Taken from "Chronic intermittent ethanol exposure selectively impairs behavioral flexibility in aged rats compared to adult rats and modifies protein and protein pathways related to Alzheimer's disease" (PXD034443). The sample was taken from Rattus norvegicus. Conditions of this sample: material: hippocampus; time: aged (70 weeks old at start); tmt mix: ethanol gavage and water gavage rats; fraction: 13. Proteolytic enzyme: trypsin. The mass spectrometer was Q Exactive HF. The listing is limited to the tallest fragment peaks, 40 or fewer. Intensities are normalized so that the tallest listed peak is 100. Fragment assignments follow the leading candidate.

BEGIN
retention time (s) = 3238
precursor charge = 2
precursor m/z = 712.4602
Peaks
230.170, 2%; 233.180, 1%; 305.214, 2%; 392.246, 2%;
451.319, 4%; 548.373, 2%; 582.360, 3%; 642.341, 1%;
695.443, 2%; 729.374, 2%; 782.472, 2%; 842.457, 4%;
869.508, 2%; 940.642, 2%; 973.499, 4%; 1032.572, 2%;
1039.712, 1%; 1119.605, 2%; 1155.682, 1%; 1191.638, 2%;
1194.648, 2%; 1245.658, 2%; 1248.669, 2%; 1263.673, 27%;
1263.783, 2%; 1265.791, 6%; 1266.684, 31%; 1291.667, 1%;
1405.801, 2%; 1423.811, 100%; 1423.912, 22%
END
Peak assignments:
intact tag 305.214
y1 451.319
y3 940.642
y4 1039.712
p 1423.912
ID: [+42.0106]-AASLVGK[+304.2071]K[+304.2071] [0.90]
Calculated mass: 1422.9055 Da
Precursor error: +0.2 ppm
Explained intensity: 13%
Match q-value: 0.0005
Protein match: Inosine triphosphate pyrophosphatase (Itpa, D3ZW55)
Taxon: Rattus norvegicus
Residues whose order the peaks leave open: A1-L4, G6-K7